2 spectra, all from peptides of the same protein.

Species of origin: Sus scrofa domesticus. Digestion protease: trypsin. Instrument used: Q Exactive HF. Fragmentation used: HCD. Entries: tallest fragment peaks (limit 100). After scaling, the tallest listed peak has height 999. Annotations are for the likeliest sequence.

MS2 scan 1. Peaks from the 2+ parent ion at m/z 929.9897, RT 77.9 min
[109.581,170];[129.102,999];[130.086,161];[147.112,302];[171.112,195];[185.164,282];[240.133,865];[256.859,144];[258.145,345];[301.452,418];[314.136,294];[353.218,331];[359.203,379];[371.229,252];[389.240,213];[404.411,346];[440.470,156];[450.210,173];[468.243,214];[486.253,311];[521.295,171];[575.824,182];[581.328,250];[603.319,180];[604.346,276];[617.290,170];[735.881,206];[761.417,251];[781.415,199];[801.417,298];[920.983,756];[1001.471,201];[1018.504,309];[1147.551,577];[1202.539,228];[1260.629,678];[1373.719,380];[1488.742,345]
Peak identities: y1-18 (129.102) | y1-17 (130.086) | y1 (147.112) | b2-18 (240.133) | b2 (258.145) | b3-18 (353.218) | b3 (371.229) | y3 (389.240) | b4-18 (468.243) | b4 (486.253) | b5-18 (581.328) | b12(2+) (735.881) | y6 (761.417) | y13(2+) (801.417) | prec-18(2+) (920.983) | y8-17 (1001.471) | y8 (1018.504) | y9 (1147.551) | y10 (1260.629) | y11 (1373.719) | y12 (1488.742)
Likeliest peptide: EKLDILEQERTDLEK
Probability: 99%
Other possibilities: none

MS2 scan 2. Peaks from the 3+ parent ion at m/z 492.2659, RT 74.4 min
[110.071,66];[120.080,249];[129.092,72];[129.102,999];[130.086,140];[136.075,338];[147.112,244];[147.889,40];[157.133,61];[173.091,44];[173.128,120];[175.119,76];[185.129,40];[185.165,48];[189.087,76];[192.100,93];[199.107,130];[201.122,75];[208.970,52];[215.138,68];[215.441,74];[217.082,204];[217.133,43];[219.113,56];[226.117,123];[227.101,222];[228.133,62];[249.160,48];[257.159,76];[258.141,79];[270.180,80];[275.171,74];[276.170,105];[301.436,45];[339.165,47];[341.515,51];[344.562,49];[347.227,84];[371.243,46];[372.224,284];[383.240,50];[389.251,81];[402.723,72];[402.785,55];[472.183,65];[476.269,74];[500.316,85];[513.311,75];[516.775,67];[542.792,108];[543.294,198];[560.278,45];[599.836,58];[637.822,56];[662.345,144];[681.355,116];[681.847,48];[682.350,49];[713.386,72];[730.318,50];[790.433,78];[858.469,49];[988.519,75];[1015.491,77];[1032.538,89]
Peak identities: y1-18 (129.102) | y1-17 (130.086) | y1 (147.112) | a2 (173.128) | b2 (201.122) | y3 (347.227) | y4 (476.269) | y8(2+) (516.775) | y5 (662.345) | y11(2+) (681.355) | y6 (790.433) | y8 (1032.538)
Likeliest peptide: LSELNQKWESLK
Probability: 99%
Other possibilities: none

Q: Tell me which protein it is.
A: Spectrin alpha chain, non-erythrocytic 1 (SPTAN1, A0A0B8RZ36).